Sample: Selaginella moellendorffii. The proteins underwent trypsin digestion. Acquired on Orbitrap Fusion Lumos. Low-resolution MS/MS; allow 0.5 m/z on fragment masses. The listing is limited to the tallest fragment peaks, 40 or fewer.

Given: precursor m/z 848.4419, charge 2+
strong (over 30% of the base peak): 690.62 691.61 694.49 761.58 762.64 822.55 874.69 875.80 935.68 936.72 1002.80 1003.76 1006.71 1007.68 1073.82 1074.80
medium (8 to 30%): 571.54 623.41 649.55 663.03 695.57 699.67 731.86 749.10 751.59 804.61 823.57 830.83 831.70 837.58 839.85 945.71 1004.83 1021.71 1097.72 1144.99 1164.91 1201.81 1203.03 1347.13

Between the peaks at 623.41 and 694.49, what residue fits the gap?
A gap of 71.08 fits alanine (A), residue mass 71.04.

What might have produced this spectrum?
YAM[Oxidation]LGAAGAIAPEIFGK - very strong

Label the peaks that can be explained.
m/z 761.58: y7
m/z 1002.80: y10
m/z 690.62: y6
m/z 1006.71: b11
m/z 935.68: b10
m/z 1003.76: y10 iso1
m/z 694.49: b7
m/z 874.69: y8
m/z 762.64: y7 iso1
m/z 1073.82: y11
m/z 822.55: b9
m/z 691.61: y6 iso1
m/z 1007.68: b11 iso1
m/z 936.72: b10 iso1
m/z 623.41: b6
m/z 945.71: y9
m/z 1201.81: y13
m/z 839.85: parent-H2O++
m/z 731.86: y15++
m/z 804.61: b9-H2O
m/z 695.57: b7 iso1
m/z 823.57: b9 iso1
m/z 751.59: b8

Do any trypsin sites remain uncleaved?
No site was missed.

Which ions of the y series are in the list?
y6, y7, y8, y9, y10, y11, y13 and y15.